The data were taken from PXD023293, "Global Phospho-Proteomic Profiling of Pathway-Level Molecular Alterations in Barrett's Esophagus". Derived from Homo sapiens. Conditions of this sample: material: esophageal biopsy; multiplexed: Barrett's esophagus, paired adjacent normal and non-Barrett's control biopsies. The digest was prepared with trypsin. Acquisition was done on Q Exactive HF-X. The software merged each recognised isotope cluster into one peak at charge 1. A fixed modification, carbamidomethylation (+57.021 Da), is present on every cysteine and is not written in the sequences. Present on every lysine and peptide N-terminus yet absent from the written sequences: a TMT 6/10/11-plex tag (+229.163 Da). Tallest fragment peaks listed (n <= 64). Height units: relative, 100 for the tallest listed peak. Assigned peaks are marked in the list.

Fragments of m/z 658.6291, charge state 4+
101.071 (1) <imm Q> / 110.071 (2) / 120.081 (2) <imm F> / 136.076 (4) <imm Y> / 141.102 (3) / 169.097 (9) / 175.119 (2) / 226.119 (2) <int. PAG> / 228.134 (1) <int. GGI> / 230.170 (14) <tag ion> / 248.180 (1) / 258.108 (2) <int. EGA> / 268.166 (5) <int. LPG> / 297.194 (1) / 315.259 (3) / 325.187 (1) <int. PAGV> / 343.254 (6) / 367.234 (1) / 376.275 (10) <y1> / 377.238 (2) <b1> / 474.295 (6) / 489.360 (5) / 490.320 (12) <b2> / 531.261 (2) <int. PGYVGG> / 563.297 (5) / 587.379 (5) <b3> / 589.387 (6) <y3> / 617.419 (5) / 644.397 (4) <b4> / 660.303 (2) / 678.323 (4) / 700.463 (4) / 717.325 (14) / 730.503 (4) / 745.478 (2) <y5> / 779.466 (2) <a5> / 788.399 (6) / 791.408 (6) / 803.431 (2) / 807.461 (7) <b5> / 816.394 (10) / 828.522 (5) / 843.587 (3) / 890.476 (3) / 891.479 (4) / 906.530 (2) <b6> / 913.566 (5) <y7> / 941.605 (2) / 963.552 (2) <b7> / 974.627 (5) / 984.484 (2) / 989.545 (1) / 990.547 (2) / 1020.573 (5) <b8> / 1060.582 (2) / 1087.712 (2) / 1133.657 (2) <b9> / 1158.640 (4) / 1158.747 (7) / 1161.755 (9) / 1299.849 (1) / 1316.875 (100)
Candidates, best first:
1) FLPGYVGGIQEGAVTPAGVVNK (99%)
PTMs: only the fixed ones | Monoisotopic mass: 2630.4838 Da | Precursor error: +1.3 ppm | Cleavages seen: 13 of 21 | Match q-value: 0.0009 | Source protein: 7-dehydrocholesterol reductase (DHCR7, Q9UBM7) | Residues: 121-142 | Organism: Homo sapiens | Observed mass: 2630.487 Da